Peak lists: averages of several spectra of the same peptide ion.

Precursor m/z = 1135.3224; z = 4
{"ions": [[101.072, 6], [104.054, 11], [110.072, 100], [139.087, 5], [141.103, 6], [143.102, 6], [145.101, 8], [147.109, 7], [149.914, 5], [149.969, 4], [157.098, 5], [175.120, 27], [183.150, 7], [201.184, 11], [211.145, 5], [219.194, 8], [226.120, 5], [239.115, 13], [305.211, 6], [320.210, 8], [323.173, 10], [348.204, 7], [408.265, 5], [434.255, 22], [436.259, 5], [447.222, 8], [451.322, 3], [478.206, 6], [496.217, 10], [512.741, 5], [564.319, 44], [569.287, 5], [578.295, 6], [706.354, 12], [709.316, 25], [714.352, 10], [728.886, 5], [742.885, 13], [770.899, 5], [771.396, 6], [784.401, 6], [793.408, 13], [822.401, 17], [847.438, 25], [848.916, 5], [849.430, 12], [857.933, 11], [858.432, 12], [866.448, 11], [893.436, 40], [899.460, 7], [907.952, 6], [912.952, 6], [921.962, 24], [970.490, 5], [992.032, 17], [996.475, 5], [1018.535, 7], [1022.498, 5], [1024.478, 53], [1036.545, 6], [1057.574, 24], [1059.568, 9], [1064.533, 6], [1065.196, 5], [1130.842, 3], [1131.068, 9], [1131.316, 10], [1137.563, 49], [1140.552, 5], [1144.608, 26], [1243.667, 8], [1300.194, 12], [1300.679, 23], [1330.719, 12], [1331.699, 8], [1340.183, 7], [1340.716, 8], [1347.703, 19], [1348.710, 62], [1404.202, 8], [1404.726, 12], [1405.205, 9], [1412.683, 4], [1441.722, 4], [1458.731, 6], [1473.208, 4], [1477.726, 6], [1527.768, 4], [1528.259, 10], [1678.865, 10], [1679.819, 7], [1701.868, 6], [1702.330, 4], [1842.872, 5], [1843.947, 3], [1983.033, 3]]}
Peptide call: [iTRAQ8plex]-EC[Carbamidomethyl]DLAMLPLHTEQPPQIYDQYPRYLPISLN[Deamidated]VN[Deamidated]RFT
Probability correct: 0.85
Modifications: an iTRAQ 8-plex tag on the N-terminus, carbamidomethylation on C2, deamidation on N30 and deamidation on N32 | Theoretical neutral mass: 4537.2605 Da | Backbone bonds with an ion: 14 of 34
Ions assigned: {"1983.033": "y16", "992.032": "y16++", "1131.068": "y18++", "1348.710": "y22++", "899.460": "y22+++", "1527.768": "y25++", "1064.533": "y26+++", "434.255": "b1", "709.316": "b3", "822.401": "b4", "893.436": "b5", "1024.478": "b6", "1137.563": "b7", "1347.703": "b9", "742.885": "b10++", "793.408": "b11++", "857.933": "b12++", "921.962": "b13++", "970.490": "b14++", "847.438": "y7-H2O", "1144.608": "y10-H2O", "1340.183": "y22-NH3++", "1404.202": "y23-NH3++", "784.401": "b11-H2O++", "848.916": "b12-H2O++", "912.952": "b13-H2O++", "1679.819": "b25-H2O++", "996.475": "a6", "1130.842": "precursor-H2O++++", "183.150": "internal LP-CO", "211.145": "internal LP", "226.120": "internal QP", "239.115": "internal HT", "323.173": "internal QPP", "348.204": "internal PLH", "436.259": "internal PPQI", "496.217": "internal HTEQ", "578.295": "internal PLHTE", "706.354": "internal PLHTEQ", "714.352": "internal PPQIYD", "101.072": "immonium Q", "104.054": "immonium M", "110.072": "immonium H", "305.211": "cleaved tag", "858.432": "b12++ iso1", "1404.726": "y23-NH3++ iso1", "1405.205": "y23-NH3++ iso2", "1528.259": "y25++ iso1"}

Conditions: The sample was sourced from Escherichia coli. Fragmentation was carried out by HCD.